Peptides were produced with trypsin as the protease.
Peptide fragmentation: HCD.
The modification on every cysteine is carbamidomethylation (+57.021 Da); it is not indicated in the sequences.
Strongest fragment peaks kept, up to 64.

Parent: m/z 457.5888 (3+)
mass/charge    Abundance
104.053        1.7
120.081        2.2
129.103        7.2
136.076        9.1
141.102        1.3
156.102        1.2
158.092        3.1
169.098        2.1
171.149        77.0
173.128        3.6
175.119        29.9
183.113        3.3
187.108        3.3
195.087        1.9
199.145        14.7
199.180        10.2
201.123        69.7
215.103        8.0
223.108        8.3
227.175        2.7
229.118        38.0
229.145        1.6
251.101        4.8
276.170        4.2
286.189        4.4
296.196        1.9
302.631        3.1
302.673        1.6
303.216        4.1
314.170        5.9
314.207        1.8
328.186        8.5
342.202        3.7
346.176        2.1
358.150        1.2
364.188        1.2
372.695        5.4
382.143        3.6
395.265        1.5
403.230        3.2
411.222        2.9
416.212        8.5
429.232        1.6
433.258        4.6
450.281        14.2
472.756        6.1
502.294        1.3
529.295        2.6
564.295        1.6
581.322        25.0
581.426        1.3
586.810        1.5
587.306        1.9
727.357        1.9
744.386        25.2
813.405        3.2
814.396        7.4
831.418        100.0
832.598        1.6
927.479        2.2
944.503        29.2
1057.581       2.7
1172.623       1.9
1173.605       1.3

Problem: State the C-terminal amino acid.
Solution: Arginine, i.e. R.

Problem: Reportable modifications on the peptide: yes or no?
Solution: No, none.

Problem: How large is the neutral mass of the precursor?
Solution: That works out to 1369.745 Da: (m/z − 1.00728) × 3.

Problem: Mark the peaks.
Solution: 175.119 (y1) | 303.216 (y2) | 450.281 (y3) | 581.322 (y4) | 744.386 (y5) | 372.695 (y5²⁺) | 831.418 (y6) | 416.212 (y6²⁺) | 944.503 (y7) | 472.756 (y7²⁺) | 1057.581 (y8) | 529.295 (y8²⁺) | 1172.623 (y9) | 586.810 (y9²⁺) | 199.145 (b2) | 314.170 (b3) | 158.092 (y1-NH3) | 286.189 (y2-NH3) | 433.258 (y3-NH3) | 564.295 (y4-NH3) | 727.357 (y5-NH3) | 364.188 (y5-NH3²⁺) | 813.405 (y6-H2O) | 814.396 (y6-NH3) | 927.479 (y7-NH3) | 171.149 (a2) | 173.128 (int IS-CO) | 183.113 (int IS-H2O) | 187.108 (int VD-CO) | 199.180 (int LI-CO) | 201.123 (int IS) | 215.103 (int VD) | 223.108 (int SY-CO) | 227.175 (int LI) | 229.118 (int DL) | 251.101 (int SY) | 276.170 (int FK) | 296.196 (int LIS-H2O) | 314.207 (int LIS) | 328.186 (int VDL) | 342.202 (int DLI) | 382.143 (int SYM) | 429.232 (int DLIS) | 104.053 (imm(M)) | 120.081 (imm(F)) | 136.076 (imm(Y))

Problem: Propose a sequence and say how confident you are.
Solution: VVDLISYMFKR (99%)

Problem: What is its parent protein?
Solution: Glyceraldehyde-3-phosphate dehydrogenase (Q27652), residues 324 to 334.

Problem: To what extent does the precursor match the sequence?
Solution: The theoretical value, m/z 457.5882, yields a relative error of +1.3 ppm.